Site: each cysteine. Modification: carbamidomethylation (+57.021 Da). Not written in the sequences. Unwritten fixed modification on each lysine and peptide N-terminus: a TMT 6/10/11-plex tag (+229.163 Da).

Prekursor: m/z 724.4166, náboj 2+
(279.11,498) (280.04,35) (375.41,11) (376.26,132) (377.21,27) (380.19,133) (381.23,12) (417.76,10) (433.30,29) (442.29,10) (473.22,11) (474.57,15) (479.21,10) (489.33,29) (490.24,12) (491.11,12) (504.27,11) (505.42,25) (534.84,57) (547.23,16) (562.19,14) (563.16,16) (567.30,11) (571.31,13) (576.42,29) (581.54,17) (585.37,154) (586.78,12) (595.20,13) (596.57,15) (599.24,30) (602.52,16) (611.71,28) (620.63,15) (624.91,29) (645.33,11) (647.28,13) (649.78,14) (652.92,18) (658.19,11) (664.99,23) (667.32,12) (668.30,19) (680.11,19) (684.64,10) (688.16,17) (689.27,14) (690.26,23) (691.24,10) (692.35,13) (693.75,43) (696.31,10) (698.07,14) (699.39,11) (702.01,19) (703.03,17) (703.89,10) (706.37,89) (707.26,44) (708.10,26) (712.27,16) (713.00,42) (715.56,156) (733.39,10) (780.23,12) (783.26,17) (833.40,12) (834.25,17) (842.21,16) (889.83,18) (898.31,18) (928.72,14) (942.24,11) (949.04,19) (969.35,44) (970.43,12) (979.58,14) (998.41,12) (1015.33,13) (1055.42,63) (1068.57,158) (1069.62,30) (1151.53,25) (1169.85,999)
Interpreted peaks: 279.11 y2 +PY, 380.19 y3 +T, 1068.57 b8, 1169.85 b9 +T, 1151.53 b9-18, 715.56 precursor-18^2, 381.23 y3+i, 1069.62 b8+i
Rank 1: VLLLDGEVTPY 0.99
Theoretical neutral mass: 1446.8173 Da | Precursor error: +0.9 ppm | Matched intensity: 53% | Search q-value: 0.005 | Source protein: Plasma membrane calcium-transporting ATPase 4 (ATP2B4, P23634) | Protein positions: 1202-1212 | Species: Homo sapiens | Peptide ends: one end was not made by the enzyme | Residues the ladder does not order: V1-V8, P10-Y11

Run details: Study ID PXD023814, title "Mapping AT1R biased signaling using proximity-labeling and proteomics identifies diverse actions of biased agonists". Source organism: Homo sapiens. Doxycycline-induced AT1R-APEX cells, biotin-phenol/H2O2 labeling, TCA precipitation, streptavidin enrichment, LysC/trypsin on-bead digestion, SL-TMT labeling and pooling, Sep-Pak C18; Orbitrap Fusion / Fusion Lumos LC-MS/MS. Enzymatic digestion was performed using trypsin. Ion dissociation was performed by CID. Low-resolution MS/MS; allow 0.5 m/z on fragment masses.